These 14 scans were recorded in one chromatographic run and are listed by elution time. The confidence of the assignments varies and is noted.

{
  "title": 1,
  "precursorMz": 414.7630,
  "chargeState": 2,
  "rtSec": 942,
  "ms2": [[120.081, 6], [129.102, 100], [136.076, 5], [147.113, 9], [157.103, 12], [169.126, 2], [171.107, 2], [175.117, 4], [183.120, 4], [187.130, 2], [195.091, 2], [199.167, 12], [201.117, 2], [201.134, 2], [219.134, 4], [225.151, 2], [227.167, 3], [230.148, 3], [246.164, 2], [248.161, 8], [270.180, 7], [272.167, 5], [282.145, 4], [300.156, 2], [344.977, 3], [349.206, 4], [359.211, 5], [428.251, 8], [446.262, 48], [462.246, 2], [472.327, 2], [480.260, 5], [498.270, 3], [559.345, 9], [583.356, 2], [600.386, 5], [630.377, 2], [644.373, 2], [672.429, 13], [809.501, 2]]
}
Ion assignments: 147.11 is y1, 248.16 is y2, 349.21 is y3, 446.26 is y4, 559.35 is y5, 672.43 is y6, 270.18 is b3, 230.15 is y2-18, 428.25 is y4-18, 129.10 is a2, 282.15 is internal PTT-18, 300.16 is internal PTT
Suggested sequence: GVLIPTTK (prob. 98%)
Formula: C38H69N9O11; Error: -0.2 ppm; Share of listed intensity explained: 68%; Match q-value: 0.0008; Order taken from the database: G1-V2

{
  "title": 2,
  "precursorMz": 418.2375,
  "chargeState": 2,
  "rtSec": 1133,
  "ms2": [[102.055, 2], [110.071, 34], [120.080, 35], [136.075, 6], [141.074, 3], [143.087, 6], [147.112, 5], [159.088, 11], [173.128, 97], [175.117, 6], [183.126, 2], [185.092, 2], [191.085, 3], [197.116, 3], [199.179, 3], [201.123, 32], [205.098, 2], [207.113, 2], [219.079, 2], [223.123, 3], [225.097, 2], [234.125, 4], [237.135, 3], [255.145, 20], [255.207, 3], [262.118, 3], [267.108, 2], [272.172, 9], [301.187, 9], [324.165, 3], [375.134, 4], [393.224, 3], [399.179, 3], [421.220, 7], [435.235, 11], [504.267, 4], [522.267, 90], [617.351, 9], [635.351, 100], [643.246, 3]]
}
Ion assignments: 175.12 is y1, 272.17 is y2, 435.24 is y3, 522.27 is y4, 635.35 is y5, 201.12 is b2, 255.15 is y2-17, 173.13 is a2, 136.08 is imm. Y
Suggested sequence: SLISYPR (prob. 85%)
Formula: C38H62N10O11; Error: +0.6 ppm; Share of listed intensity explained: 67%; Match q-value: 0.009; Order taken from the database: S1-L2

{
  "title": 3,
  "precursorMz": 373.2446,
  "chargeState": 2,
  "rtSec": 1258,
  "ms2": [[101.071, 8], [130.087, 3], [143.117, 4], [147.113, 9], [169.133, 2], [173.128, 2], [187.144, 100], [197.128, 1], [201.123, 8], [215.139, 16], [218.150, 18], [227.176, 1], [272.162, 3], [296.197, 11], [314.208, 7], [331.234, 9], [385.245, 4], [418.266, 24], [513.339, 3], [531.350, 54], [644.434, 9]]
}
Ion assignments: 147.11 is y1, 218.15 is y2, 331.23 is y3, 418.27 is y4, 531.35 is y5, 644.43 is y6, 215.14 is b2, 130.09 is y1-17, 201.12 is y2-17, 314.21 is y3-17, 513.34 is y5-18, 197.13 is b2-18, 187.14 is a2, 227.18 is internal LI, 272.16 is internal SLA, 385.25 is internal ISLA
Suggested sequence: TLISLAK (prob. 95%)
Formula: C34H64N8O10; Error: +0.1 ppm; Share of listed intensity explained: 91%; Order taken from the database: none

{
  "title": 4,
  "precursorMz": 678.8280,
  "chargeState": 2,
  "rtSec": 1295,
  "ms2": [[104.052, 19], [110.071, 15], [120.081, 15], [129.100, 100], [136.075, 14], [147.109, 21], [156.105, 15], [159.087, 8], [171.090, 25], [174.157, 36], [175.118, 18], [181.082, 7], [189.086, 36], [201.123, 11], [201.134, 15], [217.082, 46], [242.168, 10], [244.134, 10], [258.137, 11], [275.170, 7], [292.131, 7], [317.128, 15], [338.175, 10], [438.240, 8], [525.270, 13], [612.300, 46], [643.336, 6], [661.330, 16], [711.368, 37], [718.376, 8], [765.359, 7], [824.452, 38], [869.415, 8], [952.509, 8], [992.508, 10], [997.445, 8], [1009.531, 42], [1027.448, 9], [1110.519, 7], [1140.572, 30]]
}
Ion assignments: 275.17 is y2, 525.27 is y4, 612.30 is y5, 711.37 is y6, 824.45 is y7, 952.51 is y8, 1009.53 is y9, 1140.57 is y10, 217.08 is b2, 992.51 is y9-17, 189.09 is a2, 292.13 is internal YQ, 317.13 is internal MGQ, 104.05 is imm. M, 136.08 is imm. Y
Suggested sequence: SEMGQLVSSYQK (prob. 99%)
Formula: C57H93N15O21S; Error: +1.7 ppm; Share of listed intensity explained: 48%; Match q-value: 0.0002; Order taken from the database: S1-E2, S9-Y10, Q11-K12

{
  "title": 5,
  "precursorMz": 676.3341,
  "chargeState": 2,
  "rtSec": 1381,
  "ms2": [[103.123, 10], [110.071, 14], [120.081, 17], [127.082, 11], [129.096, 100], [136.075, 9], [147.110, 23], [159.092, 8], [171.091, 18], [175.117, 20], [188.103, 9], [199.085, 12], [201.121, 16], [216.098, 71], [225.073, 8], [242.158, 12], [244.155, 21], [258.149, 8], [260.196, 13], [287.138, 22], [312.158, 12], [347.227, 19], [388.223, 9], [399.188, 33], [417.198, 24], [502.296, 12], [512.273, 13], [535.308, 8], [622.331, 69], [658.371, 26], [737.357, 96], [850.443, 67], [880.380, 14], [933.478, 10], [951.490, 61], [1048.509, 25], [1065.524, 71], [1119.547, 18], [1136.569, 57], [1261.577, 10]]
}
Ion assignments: 175.12 is y1, 622.33 is y5, 737.36 is y6, 850.44 is y7, 951.49 is y8, 1065.52 is y9, 1136.57 is y10, 216.10 is b2, 287.14 is b3, 933.48 is y8-18, 1048.51 is y9-17, 1119.55 is y10-17, 188.10 is a2, 417.20 is internal TLDS, 120.08 is imm. F
Suggested sequence: TNANTLDSFNVR (prob. 99%)
Formula: C56H90N18O21; Error: +0.6 ppm; Share of listed intensity explained: 59%; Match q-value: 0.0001; Order taken from the database: T1-N2, S8-V11

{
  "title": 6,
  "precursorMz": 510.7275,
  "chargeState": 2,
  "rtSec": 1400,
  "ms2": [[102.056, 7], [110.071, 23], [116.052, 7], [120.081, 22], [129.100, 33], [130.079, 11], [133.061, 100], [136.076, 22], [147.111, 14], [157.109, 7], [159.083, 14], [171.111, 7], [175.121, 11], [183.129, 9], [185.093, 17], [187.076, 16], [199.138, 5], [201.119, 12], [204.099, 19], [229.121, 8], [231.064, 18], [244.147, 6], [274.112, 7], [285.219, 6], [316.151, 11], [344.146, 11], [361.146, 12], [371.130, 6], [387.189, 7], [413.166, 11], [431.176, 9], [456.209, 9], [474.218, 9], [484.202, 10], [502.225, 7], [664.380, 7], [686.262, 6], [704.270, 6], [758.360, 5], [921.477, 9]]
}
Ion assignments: 147.11 is y1, 201.12 is b2, 316.15 is b3, 431.18 is b4, 344.15 is y6-18^2, 413.17 is b4-18, 102.06 is imm. E
Suggested sequence: TVDDNEEAK (prob. 55%)

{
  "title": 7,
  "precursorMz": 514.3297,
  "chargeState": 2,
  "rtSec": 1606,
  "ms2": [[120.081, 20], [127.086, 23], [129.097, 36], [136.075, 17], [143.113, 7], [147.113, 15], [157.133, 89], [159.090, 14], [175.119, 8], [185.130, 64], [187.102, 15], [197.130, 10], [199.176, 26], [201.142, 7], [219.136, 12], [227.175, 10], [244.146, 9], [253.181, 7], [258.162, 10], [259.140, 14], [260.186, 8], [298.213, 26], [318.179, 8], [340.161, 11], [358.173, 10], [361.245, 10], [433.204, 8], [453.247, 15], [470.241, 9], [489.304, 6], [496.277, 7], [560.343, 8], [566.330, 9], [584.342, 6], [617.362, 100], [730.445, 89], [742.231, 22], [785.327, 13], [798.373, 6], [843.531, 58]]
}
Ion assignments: 147.11 is y1, 361.25 is y3, 489.30 is y4, 560.34 is y5, 617.36 is y6, 730.45 is y7, 843.53 is y8, 185.13 is b2, 298.21 is b3, 157.13 is a2, 227.18 is internal II, 358.17 is internal GAQT
Suggested sequence: AIILGAQTIK (prob. 99%)
Formula: C47H86N12O13; Error: +1.1 ppm; Share of listed intensity explained: 58%; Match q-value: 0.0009; Order taken from the database: A1-I2, T8-I9

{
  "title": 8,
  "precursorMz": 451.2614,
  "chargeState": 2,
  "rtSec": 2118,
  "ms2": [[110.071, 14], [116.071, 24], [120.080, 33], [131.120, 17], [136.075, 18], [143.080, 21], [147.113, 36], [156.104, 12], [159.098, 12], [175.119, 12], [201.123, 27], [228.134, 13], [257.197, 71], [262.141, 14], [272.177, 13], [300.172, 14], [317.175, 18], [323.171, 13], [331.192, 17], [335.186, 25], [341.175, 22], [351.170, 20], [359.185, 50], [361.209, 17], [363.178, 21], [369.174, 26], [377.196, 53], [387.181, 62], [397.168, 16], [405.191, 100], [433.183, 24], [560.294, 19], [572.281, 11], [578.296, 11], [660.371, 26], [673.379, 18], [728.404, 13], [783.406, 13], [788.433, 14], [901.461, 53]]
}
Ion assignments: 147.11 is y1, 262.14 is y2, 361.21 is y3, 660.37 is y5, 788.43 is y6
Suggested sequence: LQWLVDK (prob. 90%)
Formula: C43H68N10O11; Error: +1.5 ppm; Share of listed intensity explained: 11%; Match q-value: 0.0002; Order taken from the database: W3-L4

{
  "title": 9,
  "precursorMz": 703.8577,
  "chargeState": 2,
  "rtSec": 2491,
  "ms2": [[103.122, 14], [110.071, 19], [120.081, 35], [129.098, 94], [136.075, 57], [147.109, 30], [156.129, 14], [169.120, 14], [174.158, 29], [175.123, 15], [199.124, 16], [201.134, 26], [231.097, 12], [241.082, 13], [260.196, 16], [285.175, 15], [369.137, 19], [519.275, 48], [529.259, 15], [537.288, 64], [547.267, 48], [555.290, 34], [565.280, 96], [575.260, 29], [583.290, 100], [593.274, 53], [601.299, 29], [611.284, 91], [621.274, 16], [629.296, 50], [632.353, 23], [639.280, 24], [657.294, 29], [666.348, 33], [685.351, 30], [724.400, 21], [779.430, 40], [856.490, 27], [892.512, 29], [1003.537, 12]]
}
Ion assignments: 260.20 is y2, 666.35 is y5, 779.43 is y6, 892.51 is y7, 1003.54 is y8-17, 241.08 is b2-18, 369.14 is b3-18, 231.10 is a2, 136.08 is imm. Y
Suggested sequence: EEQQLLENYLK (prob. 80%)

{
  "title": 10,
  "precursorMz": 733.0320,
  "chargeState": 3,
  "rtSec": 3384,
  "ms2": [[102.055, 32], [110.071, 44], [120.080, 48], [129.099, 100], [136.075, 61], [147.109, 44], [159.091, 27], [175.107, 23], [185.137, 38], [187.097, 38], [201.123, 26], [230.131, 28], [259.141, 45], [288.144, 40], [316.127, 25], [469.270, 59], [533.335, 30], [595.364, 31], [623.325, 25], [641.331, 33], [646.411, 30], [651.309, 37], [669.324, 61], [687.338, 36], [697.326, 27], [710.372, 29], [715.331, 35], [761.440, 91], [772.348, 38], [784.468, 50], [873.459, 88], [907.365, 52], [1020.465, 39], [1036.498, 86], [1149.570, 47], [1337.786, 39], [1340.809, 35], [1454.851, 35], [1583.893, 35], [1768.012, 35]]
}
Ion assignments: 533.34 is y5, 646.41 is y6, 761.44 is y7, 907.37 is b7, 1020.47 is b8, 230.13 is a2, 102.06 is imm. E, 110.07 is imm. H, 120.08 is imm. F, 136.08 is imm. Y, 159.09 is imm. W
Suggested sequence: AWFYHSDISSELDLTTAIK (prob. 90%)
Formula: C101H149N23O32; Error: +0.1 ppm; Share of listed intensity explained: 28%; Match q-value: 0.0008; Order taken from the database: A1-D7, S9-L12, T15-K19

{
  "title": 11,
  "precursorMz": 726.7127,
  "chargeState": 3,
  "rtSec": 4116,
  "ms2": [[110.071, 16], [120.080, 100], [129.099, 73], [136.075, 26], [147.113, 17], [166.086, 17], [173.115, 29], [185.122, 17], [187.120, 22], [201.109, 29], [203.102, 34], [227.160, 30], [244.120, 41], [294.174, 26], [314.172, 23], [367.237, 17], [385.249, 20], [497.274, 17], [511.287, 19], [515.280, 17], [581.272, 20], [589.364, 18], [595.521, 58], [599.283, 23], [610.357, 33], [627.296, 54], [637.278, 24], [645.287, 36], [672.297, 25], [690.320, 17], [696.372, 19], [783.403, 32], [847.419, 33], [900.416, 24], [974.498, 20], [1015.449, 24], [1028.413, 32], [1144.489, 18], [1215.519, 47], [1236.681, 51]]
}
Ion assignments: -
Suggested sequence: not identified

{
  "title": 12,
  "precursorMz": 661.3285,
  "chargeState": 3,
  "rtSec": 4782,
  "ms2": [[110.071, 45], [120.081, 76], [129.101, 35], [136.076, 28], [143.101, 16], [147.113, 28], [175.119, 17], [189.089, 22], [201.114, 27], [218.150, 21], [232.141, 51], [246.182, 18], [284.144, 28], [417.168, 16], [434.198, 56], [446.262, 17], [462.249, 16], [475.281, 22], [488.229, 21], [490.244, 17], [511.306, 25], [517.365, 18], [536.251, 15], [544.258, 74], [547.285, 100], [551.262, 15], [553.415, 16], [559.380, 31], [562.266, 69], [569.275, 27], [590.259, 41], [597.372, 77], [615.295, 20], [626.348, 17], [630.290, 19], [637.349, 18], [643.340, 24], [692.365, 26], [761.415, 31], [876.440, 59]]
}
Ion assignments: 175.12 is y1, 232.14 is y2, 434.20 is y4, 547.29 is y5, 761.42 is y7, 876.44 is y8, 189.09 is b2, 417.17 is y4-17, 643.34 is y6-17, 626.35 is b7-18
Suggested sequence: STLGATLM(ox)DSLDTLISDGR (prob. 90%)
Formula: C81H140N22O33S; Error: -1.9 ppm; Share of listed intensity explained: 30%; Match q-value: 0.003; Order taken from the database: S1-T2, L3-L11, T13-L14, S16-D17

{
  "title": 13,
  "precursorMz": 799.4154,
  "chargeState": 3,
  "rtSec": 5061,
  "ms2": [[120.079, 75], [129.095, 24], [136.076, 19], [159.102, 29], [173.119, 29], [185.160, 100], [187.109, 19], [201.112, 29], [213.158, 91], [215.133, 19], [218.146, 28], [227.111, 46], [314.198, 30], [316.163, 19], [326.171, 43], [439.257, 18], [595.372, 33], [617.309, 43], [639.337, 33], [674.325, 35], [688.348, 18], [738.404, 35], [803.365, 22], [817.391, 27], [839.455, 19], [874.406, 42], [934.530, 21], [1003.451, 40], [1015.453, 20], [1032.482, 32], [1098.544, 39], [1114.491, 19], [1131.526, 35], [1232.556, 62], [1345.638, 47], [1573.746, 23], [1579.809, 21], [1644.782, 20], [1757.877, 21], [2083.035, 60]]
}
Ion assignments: 218.15 is y2, 617.31 is y5, 674.33 is y6, 803.37 is y7, 874.41 is y8, 1003.45 is y9, 1131.53 is y10, 1232.56 is y11, 1345.64 is y12, 1573.75 is y14, 1644.78 is y15, 1757.88 is y16, 2083.04 is y19, 213.16 is b2, 1114.49 is y10-17, 934.53 is b9-18, 326.17 is internal PEV, 439.26 is internal PEVL, 639.34 is internal PEVLAE, 120.08 is imm. F
Suggested sequence: VLTPEVLAEVITQEAEGHFDAK (prob. 99%)
Formula: C107H170N26O36; Error: -1.1 ppm; Share of listed intensity explained: 56%; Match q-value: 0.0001; Order taken from the database: V1-L2, P4-V6, E9-V10, H18-D20, A21-K22

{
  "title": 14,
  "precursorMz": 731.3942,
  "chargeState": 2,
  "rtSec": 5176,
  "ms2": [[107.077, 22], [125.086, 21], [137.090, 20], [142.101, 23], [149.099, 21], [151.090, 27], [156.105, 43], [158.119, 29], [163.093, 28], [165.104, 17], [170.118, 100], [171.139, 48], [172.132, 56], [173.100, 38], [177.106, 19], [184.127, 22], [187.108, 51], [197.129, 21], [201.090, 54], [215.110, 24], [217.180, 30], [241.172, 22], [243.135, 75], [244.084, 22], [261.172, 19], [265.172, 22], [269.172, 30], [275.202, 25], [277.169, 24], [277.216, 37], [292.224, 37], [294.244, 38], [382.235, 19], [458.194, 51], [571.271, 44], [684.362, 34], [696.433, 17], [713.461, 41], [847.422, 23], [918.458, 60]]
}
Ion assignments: 458.19 is b4, 571.27 is b5, 684.36 is b6, 847.42 is b7, 918.46 is b8, 243.14 is y2-18, 187.11 is a2
Suggested sequence: DVQDLIYAIVAEL (prob. 90%)
Formula: C67H108N14O22; Error: -1.7 ppm; Share of listed intensity explained: 25%; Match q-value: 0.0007; Order taken from the database: D1-D4, I9-L13

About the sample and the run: Protein cleavage by trypsin.